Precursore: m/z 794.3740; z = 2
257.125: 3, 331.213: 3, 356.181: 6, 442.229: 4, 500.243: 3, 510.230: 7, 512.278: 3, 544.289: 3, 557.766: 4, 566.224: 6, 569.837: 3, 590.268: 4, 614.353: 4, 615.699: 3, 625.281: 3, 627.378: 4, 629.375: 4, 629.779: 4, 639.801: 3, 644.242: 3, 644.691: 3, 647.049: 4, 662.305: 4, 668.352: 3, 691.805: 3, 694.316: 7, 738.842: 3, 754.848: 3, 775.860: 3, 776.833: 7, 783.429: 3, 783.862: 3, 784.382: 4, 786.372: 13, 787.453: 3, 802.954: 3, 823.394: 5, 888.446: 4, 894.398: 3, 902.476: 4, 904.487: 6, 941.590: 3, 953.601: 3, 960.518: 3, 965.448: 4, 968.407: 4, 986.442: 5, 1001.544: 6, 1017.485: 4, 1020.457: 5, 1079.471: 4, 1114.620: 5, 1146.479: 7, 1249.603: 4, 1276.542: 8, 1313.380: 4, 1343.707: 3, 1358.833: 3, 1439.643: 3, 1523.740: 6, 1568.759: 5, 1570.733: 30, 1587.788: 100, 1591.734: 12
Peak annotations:
- y4, 510.230
- y7, 823.394
- y8, 986.442
- y9, 1146.479
- y11++, 694.316
- b7, 894.398
- b8, 965.448
Shortlist:
#1 LSLQC[Carbamidomethyl]YEAIESM[Oxidation]K	90%
Calculated monoisotopic mass: 1586.7320 Da
Mass error: +0.9 ppm
Intensity explained: 10%
Backbone bonds with an ion: 7 of 12
Neutral mass: 1586.733 Da
Residues the ladder does not order: L1-S2, L3-Q4, E10-K13

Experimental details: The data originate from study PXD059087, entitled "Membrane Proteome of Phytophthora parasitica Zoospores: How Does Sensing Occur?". The sample was taken from Phytophthora nicotianae. Recorded for this sample: material: zoospore flagella membrane fraction; time: zoospore stage; medium: V8 liquid medium, then 2% water agar for 7 days, zoospores released in water; extract: membrane-enriched (Mem-PER), SDS-PAGE gel band in-gel tryptic digest. Enzyme used for proteolysis: trypsin. Analysis was carried out on timsTOF Pro.